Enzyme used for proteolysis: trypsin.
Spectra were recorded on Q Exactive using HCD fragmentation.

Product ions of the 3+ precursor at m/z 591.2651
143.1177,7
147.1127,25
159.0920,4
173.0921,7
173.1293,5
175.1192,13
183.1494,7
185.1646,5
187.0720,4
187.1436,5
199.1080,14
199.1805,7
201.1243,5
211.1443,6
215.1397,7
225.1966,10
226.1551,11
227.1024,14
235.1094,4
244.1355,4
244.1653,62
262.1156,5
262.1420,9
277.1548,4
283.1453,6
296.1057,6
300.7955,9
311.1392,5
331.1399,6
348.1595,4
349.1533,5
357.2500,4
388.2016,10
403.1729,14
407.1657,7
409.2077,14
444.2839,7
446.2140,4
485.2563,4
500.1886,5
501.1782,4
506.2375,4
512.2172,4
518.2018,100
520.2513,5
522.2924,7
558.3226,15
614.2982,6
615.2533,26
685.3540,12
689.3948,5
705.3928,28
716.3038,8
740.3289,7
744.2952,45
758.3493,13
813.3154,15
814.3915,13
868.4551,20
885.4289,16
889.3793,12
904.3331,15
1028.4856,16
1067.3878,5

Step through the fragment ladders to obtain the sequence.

The precursor's neutral mass is 1770.773 Da, given m/z 591.2651 and charge 3+.

We read the y series from the C-terminus, starting from water plus a proton (19.018):
y1 147.1127: +128.0949 = K
y2 244.1653: +97.0526 = P
y3 357.2500: +113.0847 = L/I
y4 444.2839: +87.0339 = S
y5 558.3226: +114.0387 = N
y6 705.3928: +147.0702 = F
y7 868.4551: +163.0623 = Y
y8 1028.4856: +160.0305 = C(+57.02)
Gap between the last y ion and the whole peptide (MH+): 743.30 = residues not identified by this step

With a proton (1.007) as the starting point, the b ladder from the N-terminus reads:
b ion 403.1729: +402.1656 = residues not identified by this step
b ion 518.2018: +115.0289 = D
b ion 615.2533: +97.0515 = P
b ion 744.2952: +129.0419 = E
b ion 904.3331: +160.0379 = C(+57.02)
b ion 1067.3878: +163.0547 = Y

What the steps support is [gap 402.1656]DPEC[Carbamidomethyl]YFNSLPK; they leave the rest open. Each L may be isoleucine.

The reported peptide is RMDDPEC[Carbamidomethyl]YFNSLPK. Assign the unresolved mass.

RMD weighs 402.169, for the gap of 402.1656.
Its calculated mass is 1770.771 Da, and the precursor gives 1770.773.

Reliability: near certain
Marked peaks: 147.1127 y1, 173.1293 int. SL-CO, 183.1494 int. LP-CO, 199.1080 int. PE-CO, 201.1243 int. SL, 211.1443 int. LP, 226.1551 y2-H2O, 227.1024 int. PE, 244.1653 y2, 283.1453 int. YF-CO, 311.1392 int. YF, 357.2500 y3, 403.1729 b3, 444.2839 y4, 500.1886 b4-H2O, 501.1782 b4-NH3, 506.2375 y8-NH3^2+, 512.2172 int. YFNS, 518.2018 b4, 558.3226 y5, 615.2533 b5, 705.3928 y6, 716.3038 a6, 744.2952 b6, 868.4551 y7, 904.3331 b7, 1028.4856 y8, 1067.3878 b8